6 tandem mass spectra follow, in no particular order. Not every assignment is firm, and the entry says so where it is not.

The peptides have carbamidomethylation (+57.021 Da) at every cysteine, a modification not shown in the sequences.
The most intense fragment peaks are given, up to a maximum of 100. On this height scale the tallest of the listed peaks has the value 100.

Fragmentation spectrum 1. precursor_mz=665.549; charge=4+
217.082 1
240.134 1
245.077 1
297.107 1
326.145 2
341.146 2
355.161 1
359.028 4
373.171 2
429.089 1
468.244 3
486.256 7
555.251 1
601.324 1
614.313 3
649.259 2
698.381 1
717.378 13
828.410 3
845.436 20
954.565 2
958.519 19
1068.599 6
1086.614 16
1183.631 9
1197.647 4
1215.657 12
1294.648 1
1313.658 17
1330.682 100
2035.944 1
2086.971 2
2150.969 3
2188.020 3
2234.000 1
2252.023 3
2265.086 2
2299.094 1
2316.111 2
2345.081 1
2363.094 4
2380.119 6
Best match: not identified

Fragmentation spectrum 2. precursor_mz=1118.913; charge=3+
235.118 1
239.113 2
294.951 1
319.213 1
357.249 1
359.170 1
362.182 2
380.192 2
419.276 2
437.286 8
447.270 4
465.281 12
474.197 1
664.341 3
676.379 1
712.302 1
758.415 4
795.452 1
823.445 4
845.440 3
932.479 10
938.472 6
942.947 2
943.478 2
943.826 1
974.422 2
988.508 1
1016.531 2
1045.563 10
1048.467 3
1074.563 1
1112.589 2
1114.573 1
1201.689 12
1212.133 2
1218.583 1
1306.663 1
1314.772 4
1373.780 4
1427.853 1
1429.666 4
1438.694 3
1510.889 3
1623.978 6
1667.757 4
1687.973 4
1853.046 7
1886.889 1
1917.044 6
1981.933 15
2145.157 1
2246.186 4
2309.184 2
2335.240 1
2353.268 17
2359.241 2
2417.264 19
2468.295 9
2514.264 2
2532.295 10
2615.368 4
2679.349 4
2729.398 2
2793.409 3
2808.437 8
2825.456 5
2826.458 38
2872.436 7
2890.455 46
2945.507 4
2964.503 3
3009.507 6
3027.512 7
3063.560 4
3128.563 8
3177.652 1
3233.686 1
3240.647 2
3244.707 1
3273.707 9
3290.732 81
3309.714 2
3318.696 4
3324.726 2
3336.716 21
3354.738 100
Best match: no peptide assigned

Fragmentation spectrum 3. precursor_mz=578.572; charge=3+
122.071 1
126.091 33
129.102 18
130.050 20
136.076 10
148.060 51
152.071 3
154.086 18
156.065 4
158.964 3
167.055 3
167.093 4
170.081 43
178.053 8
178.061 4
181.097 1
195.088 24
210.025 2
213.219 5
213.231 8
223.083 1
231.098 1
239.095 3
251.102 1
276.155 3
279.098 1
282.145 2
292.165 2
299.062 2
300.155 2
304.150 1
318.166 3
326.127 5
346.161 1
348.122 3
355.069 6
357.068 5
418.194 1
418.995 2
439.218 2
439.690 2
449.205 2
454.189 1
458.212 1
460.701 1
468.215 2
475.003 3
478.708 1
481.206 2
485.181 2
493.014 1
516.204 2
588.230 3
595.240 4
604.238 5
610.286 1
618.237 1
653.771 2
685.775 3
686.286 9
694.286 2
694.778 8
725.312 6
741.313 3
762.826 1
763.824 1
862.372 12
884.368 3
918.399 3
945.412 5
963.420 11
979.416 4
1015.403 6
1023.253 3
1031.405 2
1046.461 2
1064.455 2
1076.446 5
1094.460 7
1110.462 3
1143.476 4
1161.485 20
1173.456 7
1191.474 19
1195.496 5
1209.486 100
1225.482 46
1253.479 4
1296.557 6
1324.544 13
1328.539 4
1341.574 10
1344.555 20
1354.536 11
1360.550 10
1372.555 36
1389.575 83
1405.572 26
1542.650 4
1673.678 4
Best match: no peptide assigned

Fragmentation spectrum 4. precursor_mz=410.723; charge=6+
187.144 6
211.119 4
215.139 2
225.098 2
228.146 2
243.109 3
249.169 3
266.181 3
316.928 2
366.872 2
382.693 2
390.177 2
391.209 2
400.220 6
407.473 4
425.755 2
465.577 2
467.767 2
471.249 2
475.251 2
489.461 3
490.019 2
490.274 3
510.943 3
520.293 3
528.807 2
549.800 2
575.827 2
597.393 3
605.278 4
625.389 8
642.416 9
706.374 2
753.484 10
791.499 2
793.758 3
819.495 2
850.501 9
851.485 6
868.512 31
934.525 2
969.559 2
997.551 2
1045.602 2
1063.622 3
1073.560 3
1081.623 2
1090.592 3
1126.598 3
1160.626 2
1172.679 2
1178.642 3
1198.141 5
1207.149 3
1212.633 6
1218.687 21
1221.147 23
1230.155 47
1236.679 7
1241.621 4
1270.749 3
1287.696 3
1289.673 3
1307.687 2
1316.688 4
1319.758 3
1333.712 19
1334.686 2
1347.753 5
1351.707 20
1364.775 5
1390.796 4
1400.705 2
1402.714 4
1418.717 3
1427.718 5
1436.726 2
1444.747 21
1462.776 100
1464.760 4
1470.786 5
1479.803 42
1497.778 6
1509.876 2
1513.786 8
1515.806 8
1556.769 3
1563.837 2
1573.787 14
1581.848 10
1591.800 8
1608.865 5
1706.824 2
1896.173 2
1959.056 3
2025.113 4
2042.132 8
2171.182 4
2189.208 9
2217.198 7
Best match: ARIRQKDEEDKARFRGIFSH
Estimated probability: 0.99
Lower-ranked matches: nothing close
Protein match: AH receptor-interacting protein (AIP, O00170); Order taken from the database: A1-R2, I3-R4, A12-I17, S19-H20
Explained peaks: 211.12 = b2-NH3 | 225.10 = y2-H2O | 228.15 = b2 | 243.11 = y2 | 249.17 = b4²⁺ | 390.18 = y3 | 425.76 = b7-H2O²⁺ | 490.27 = b8-H2O²⁺ | 597.39 = a5 | 625.39 = b5 | 753.48 = b6 | 850.50 = b7-H2O | 851.49 = b7-NH3 | 868.51 = b7 | 969.56 = a8 | 997.55 = b8 | 1073.56 = y9-NH3 | 1090.59 = y9 | 1126.60 = b9 | 1218.69 = y10 | 1230.16 = p²⁺ | 1241.62 = b10 | 1316.69 = y11-NH3 | 1333.71 = y11 | 1351.71 = b11-H2O | 1444.75 = y12-H2O | 1573.79 = y13-H2O | 1591.80 = y13 | 1706.82 = y14 | 2189.21 = a18 | 2217.20 = b18

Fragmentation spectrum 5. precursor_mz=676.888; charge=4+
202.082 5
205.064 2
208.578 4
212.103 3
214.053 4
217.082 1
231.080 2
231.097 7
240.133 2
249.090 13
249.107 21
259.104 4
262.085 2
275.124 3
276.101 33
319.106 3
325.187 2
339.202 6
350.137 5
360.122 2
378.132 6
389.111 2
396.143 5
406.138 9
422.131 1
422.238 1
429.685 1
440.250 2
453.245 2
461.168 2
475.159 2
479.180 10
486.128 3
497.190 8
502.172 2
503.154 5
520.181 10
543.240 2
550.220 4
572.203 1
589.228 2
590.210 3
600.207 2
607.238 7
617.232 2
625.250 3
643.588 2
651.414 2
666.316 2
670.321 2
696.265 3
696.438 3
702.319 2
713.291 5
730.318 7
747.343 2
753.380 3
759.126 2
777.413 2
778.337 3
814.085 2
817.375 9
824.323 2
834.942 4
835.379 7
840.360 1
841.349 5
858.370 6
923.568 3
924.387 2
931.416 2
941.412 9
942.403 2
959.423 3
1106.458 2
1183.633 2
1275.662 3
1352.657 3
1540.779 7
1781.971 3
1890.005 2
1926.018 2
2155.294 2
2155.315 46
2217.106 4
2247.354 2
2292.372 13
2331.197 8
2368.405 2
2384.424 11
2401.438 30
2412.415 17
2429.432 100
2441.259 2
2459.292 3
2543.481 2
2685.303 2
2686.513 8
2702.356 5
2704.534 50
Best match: VILRVDNIIKAAPRKRVPDHHPC
Estimated probability: 0.90
Lower-ranked matches: nothing close
Protein match: T-complex protein 1 subunit beta (CCT2, P78371); Order taken from the database: V1-D6, N7-I8, A11-D19, P22-C23
Explained peaks: 240.13 = internal AAP | 276.10 = y2 | 550.22 = y4 | 696.44 = b6 | 834.94 = y14²⁺ | 923.57 = b8 | 1540.78 = y13 | 1781.97 = y15 | 2155.32 = b19 | 2292.37 = b20 | 2401.44 = a21 | 2412.42 = b21-NH3 | 2429.43 = b21 | 2704.53 = p

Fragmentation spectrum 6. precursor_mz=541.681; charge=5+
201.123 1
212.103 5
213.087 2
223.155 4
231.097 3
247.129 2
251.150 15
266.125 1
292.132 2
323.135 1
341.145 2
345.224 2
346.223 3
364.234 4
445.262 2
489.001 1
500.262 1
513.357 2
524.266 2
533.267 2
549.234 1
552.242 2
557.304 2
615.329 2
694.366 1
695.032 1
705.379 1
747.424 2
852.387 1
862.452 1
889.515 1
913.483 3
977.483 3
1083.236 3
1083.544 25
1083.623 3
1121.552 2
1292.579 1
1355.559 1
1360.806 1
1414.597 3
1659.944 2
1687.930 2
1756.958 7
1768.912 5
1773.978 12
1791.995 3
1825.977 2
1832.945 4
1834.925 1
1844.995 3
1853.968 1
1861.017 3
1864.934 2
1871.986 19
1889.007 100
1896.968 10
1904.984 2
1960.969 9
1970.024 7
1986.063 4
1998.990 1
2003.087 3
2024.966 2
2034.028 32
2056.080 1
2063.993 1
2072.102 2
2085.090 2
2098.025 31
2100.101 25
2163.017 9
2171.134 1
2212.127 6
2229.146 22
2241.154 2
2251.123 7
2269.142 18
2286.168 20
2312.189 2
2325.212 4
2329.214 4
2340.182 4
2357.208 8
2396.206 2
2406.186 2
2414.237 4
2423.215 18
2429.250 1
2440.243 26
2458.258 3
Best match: DGGIIRRTKRKGEGYSNPNEGATVE
Estimated probability: 0.90
Lower-ranked matches: nothing close
Protein match: Peptidyl-prolyl cis-trans isomerase FKBP5 (FKBP5, Q13451); Order taken from the database: D1-Y15, S16-N17, V24-E25
Explained peaks: 201.12 = internal TV | 212.10 = internal NP | 247.13 = y2 | 323.14 = internal PNE-H2O | 341.15 = internal PNE | 1659.94 = a15 | 1687.93 = b15 | 1756.96 = b16-H2O | 1861.02 = a17 | 1871.99 = b17-NH3 | 1889.01 = b17 | 1986.06 = b18 | 2072.10 = a19 | 2100.10 = b19 | 2212.13 = b20-NH3 | 2229.15 = b20 | 2269.14 = b21-NH3 | 2286.17 = b21 | 2329.21 = a22 | 2340.18 = b22-NH3 | 2357.21 = b22 | 2440.24 = b23-H2O | 2458.26 = b23

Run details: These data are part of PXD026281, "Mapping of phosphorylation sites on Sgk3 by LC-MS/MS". Derived from Homo sapiens. The study maps phosphorylation sites on recombinant human Sgk3 kinase purified from two expression hosts, insect Sf9 cells and human HEK 293T cells, to check stimulation loop, turn motif and hydrophobic motif phosphorylation. Each purified protein was digested with GluC and analysed by LC-MS/MS. Protein digestion was performed with Glu-C. The instrument in this experiment was Q Exactive. Fragment peaks have been charge-reduced to 1+ wherever their charge could be determined.